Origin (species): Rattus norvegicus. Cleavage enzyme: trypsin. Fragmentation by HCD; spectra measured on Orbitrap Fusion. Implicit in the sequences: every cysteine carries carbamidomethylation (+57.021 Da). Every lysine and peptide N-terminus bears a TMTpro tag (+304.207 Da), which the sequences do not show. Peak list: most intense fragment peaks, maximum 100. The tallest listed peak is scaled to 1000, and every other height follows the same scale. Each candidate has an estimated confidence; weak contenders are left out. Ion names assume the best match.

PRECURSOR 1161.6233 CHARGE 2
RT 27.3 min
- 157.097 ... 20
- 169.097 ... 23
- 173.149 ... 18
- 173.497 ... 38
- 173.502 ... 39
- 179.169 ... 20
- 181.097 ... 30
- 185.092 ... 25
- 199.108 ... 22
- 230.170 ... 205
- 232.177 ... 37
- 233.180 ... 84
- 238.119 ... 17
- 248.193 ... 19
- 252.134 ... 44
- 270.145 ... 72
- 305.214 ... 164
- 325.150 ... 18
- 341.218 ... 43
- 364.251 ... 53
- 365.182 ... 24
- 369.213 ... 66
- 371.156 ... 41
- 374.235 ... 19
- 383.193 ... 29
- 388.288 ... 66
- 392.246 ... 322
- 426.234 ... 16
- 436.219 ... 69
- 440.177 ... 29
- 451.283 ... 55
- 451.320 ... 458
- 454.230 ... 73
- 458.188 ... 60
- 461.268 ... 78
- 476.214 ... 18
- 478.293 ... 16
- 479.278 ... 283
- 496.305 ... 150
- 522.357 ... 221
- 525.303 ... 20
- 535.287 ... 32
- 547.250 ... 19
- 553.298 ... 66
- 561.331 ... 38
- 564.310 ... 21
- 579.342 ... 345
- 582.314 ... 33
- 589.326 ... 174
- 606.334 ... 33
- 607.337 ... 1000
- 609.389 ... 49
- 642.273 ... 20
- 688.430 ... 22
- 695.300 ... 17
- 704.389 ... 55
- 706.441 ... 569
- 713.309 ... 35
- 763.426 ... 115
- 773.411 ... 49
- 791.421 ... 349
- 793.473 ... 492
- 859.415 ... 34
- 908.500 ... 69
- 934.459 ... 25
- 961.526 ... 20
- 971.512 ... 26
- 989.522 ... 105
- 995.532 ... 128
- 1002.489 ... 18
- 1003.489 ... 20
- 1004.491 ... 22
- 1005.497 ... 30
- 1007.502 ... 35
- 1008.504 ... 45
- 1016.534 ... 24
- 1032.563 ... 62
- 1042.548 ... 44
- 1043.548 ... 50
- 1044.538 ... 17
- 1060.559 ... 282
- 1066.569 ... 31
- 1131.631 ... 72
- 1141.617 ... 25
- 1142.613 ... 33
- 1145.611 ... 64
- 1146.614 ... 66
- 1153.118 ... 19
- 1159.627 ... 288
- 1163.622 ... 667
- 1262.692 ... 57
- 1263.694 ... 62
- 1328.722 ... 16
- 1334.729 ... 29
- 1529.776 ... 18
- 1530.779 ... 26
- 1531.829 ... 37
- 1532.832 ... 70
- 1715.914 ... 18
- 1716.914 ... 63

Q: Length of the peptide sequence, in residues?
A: A total of 18 residues.

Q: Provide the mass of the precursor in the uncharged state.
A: 2321.232 Da. Working: subtract the proton mass 1.00728 from the m/z, then multiply by 2.

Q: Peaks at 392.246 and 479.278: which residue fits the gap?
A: Delta = 87.032; match: serine (S) (residue mass 87.032).

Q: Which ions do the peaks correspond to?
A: 451.320 y1+ | 522.357 y2+ | 609.389 y3+ | 706.441 y4+ | 793.473 y5+ | 908.500 y6+ | 995.532 y7+ | 1066.569 y8+ | 1163.622 y9+ | 582.314 y9++ | 1262.692 y10+ | 1531.829 y13+ | 1715.914 y15+ | 392.246 b1+ | 479.278 b2+ | 607.337 b3+ | 704.389 b4+ | 791.421 b5+ | 989.522 b7+ | 1060.559 b8+ | 1159.627 b9+ | 1529.776 b13+ | 688.430 y4-H2O+ | 1145.611 y9-H2O+ | 461.268 b2-H2O+ | 589.326 b3-H2O+ | 773.411 b5-H2O+ | 971.512 b7-H2O+ | 1042.548 b8-H2O+ | 1141.617 b9-H2O+ | 364.251 a1+ | 451.283 a2+ | 579.342 a3+ | 763.426 a5+ | 961.526 a7+ | 1032.563 a8+ | 1131.631 a9+ | 1153.118 prec-NH3++ | 157.097 PS-CO internal | 169.097 PA internal | 181.097 PT-H2O internal | 185.092 PS internal | 199.108 PT internal | 252.134 PTA-H2O internal | 270.145 PTA internal | 369.213 PTAV internal | 371.156 PASD internal | 383.193 PSPT internal | 454.230 PSPTA internal | 458.188 PASDS internal | 553.298 PSPTAV internal | 305.214 cleaved tag | 1043.548 b8-H2O+ 13C | 1142.613 b9-H2O+ 13C | 1146.614 y9-H2O+ 13C | 1263.694 y10+ 13C | 1530.779 b13+ 13C

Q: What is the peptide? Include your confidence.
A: SSQPSPTAVPASDSPSAK, 0.99

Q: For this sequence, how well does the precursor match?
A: m/z (calc) = 1161.6253; error = -1.7 ppm.

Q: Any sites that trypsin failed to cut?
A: Missed cleavages: none.